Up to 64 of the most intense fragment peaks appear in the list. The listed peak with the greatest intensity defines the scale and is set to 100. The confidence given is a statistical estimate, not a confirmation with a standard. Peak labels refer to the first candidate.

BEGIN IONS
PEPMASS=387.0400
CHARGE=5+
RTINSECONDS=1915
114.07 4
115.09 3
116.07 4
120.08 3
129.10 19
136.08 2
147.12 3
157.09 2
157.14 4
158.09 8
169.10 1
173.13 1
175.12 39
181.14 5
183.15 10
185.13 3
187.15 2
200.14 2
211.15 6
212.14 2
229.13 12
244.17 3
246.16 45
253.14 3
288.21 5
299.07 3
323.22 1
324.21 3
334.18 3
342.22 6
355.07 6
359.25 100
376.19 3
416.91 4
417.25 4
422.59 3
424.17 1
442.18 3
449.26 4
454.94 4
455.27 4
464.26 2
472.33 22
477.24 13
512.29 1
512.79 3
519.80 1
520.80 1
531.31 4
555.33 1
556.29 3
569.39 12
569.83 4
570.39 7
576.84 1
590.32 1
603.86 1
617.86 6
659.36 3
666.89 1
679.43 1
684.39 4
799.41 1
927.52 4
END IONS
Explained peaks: y1 +R (175.12); y2 +A (246.16); y3 +L (359.25); y4 +L (472.33); b6 (684.39); b8 +KD (927.52); b8^2+ (464.26); b10^2+ +KP (576.84); b11^3+ +L (422.59); b12^3+ +P (454.94); y1-17 (158.09); y2-17 (229.13); y3-17 (342.22); b2-17 (169.10); b6-17^2+ (334.18); b9-17^2+ (519.80); int(LA-28) (157.14); int(PL-28) (183.15); int(LA) (185.13); int(PL) (211.15); b12^3+ isotope (455.27)
Call: KGLRNDKDKPLPPLLAR, probability 99%
Modifications: none; Calculated mass: 1930.1476 Da; Explained intensity: 63%; Backbone bonds with an ion: 9 of 16; Species: Homo sapiens; Observed mass: 1930.164 Da

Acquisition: Species: Homo sapiens. The protease here was trypsin. Precursors were fragmented using HCD.